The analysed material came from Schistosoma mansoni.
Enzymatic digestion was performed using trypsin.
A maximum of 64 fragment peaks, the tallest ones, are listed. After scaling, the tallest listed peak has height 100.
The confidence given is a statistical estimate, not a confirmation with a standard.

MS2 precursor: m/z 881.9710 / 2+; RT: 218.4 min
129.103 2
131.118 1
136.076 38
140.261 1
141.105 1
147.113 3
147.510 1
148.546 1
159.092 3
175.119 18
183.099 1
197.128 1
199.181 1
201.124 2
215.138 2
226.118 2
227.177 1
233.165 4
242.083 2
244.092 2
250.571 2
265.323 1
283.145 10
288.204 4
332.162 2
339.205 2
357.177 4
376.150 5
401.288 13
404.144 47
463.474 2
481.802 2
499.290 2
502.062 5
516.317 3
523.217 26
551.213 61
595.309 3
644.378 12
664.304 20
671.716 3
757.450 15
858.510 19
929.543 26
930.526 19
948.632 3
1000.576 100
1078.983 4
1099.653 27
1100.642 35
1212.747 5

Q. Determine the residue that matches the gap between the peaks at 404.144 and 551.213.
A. The difference is 147.069, which corresponds to phenylalanine (F), residue mass 147.068.

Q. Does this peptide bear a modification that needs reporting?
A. Yes, modified as follows: cyclisation to pyroglutamate on the N-terminus.

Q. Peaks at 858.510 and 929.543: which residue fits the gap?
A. They sit 71.033 apart, and that matches alanine (A) (residue mass 71.037).

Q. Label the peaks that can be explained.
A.
136.08: imm Y
175.12: y1
197.13: int. TL-H2O
199.18: int. II-CO
215.14: int. TL
227.18: int. II
244.09: int. QD
288.20: y2
357.18: int. LQD
376.15: a3
401.29: y3
404.14: b3
499.29: y4-NH3
516.32: y4
523.22: a4
551.21: b4
644.38: y5
664.30: b5
757.45: y6
858.51: y7
929.54: y8
1000.58: y9
1099.65: y10
1212.75: y11

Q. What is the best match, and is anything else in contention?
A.
  (-17.03)-QEYFLVAATLQDIIR, high

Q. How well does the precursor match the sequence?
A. The m/z calculates to 881.9723, so the error is -1.5 ppm.

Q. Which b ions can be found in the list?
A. b3, b4 and b5.